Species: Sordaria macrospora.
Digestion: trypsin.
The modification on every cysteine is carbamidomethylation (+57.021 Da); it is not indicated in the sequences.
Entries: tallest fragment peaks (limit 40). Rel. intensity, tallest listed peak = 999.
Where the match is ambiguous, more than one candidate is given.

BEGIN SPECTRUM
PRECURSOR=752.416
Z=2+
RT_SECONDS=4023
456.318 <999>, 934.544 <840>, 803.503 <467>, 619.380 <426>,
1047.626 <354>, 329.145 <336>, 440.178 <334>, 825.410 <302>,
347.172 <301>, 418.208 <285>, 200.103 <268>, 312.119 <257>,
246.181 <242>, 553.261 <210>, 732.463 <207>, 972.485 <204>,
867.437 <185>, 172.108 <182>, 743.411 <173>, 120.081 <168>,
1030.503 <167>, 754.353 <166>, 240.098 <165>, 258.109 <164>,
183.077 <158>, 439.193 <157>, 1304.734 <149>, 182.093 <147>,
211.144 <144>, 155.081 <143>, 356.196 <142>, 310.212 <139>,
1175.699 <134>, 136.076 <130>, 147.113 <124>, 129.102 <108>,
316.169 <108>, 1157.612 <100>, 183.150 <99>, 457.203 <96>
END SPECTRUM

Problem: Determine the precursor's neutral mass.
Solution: The m/z less the proton mass (1.00728), all multiplied by 2, is 1502.817 Da.

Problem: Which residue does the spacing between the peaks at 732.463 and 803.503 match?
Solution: Here the gap is 71.040, a match for alanine (A) with its residue mass of 71.037.

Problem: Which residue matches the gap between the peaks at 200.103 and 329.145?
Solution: The residue matching the gap of 129.042 is glutamate (E), residue mass 129.043.

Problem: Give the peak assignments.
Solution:
147.113,y1+
246.181,y2+
456.318,y4+
619.380,y5+
732.463,y6+
803.503,y7+
934.544,y8+
1047.626,y9+
1304.734,y11+
200.103,b2+
329.145,b3+
457.203,b4+
129.102,y1-H2O+
182.093,b2-H2O+
183.077,b2-NH3+
312.119,b3-NH3+
439.193,b4-H2O+
440.178,b4-NH3+
553.261,b5-NH3+
754.353,b7-H2O+
867.437,b8-H2O+
1030.503,b9-H2O+
172.108,a2+
743.411,prec-H2O++
183.150,PI-CO internal
211.144,PI internal
240.098,EQ-H2O internal
258.109,EQ internal
310.212,PIV internal
316.169,IMA internal
136.076,Y immonium

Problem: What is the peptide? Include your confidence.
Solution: QAEQIMAIYPIVK, probability 99%

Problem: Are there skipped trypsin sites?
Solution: No site was missed.

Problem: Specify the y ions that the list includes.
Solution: y1, y2, y4, y5, y6, y7, y8, y9 and y11.

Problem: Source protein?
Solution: Oxysterol-binding protein (SMACR_02977, A0A8S8ZZK9), residues 406 to 418.

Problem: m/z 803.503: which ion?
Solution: The ion observed at m/z 803.503 is y7+. It represents the last 7 residues (AIYPIVK), charge 1+.